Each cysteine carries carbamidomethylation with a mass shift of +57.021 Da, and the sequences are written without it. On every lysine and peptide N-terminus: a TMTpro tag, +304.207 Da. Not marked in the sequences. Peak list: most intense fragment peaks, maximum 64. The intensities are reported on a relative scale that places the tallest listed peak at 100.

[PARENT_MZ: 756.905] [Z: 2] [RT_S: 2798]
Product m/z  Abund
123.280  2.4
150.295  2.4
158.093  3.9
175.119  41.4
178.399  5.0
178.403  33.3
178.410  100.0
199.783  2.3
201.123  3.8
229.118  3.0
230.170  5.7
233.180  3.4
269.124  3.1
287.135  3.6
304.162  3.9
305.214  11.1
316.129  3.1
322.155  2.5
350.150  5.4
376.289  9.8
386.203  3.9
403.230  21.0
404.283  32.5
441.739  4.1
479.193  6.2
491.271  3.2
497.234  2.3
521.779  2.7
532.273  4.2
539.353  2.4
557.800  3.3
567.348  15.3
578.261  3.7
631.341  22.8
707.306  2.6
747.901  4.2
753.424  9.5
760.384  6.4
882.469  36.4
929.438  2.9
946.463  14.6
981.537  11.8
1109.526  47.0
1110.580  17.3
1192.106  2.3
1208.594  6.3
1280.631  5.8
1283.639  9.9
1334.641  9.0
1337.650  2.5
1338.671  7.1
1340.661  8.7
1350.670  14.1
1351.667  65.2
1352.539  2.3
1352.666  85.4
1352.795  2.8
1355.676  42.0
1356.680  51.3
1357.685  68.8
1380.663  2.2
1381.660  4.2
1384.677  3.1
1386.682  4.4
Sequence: VYWEVEVER (prob. 99%)
Mods: only the fixed ones | Elemental formula: C64[13C]7H106N14[15N]2O20 | Monoisotopic mass: 1511.7945 Da | Backbone bonds with an ion: 8 of 8 | Taxon: Homo sapiens | Observed mass: 1511.795 Da | Order not fixed by the main ion series: none
Fragment matches:
m/z 158.093: y1-17
m/z 175.119: y1
m/z 287.135: y2-17
m/z 304.162: y2
m/z 305.214: tag ion
m/z 376.289: a1
m/z 386.203: y3-17
m/z 403.230: y3
m/z 404.283: b1
m/z 479.193: internal YWE
m/z 532.273: y4
m/z 539.353: a2
m/z 567.348: b2
m/z 578.261: internal YWEV
m/z 631.341: y5
m/z 747.901: prec-18^2+
m/z 753.424: b3
m/z 760.384: y6
m/z 882.469: b4
m/z 929.438: y7-17
m/z 946.463: y7
m/z 981.537: b5
m/z 1109.526: y8
m/z 1110.580: b6

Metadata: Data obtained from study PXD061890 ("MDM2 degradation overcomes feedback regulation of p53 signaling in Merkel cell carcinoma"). This sample is of Homo sapiens origin. The peptides result from digestion with trypsin. For these measurements the instrument was Orbitrap Fusion Lumos and fragmentation was done by HCD.